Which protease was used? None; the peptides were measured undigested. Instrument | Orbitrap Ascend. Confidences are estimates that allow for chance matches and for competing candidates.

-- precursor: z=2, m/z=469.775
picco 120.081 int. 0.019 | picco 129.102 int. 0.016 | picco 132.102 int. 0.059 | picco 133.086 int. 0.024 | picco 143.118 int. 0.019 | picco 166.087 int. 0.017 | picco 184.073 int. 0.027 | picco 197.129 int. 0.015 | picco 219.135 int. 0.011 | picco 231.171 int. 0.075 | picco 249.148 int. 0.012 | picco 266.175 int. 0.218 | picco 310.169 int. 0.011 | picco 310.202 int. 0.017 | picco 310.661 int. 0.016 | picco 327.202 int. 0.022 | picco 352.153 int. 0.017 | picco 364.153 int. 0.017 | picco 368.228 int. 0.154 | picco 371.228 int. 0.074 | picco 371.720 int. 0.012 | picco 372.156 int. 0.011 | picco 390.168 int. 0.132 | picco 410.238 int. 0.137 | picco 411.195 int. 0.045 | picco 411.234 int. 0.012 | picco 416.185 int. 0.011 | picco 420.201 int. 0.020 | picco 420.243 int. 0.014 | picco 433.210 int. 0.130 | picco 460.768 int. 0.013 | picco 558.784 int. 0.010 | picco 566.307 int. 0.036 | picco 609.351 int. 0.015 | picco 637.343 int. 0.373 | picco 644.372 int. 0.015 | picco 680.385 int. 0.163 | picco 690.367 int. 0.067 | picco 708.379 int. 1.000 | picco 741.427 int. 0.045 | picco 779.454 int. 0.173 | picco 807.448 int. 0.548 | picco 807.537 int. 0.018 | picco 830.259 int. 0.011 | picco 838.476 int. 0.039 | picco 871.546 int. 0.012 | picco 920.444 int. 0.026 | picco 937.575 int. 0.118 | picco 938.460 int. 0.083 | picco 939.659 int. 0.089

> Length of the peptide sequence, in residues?
9 amino acid residues.

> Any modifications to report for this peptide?
No.

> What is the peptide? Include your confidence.
RPPSQAAVL, probability 90% or RSPQPAAVL, probability 5%

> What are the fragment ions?
132.102 [y1], 231.171 [y2], 310.169 [b6-H2O++], 310.661 [b6-NH3++], 460.768 [precursor-H2O++], 566.307 [b5], 609.351 [a6], 637.343 [b6], 680.385 [a7], 690.367 [b7-H2O], 708.379 [b7], 779.454 [a8], 807.448 [b8]

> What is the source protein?
Pecanex-like protein 1 (PCNX1, Q96RV3), residues 834 to 842.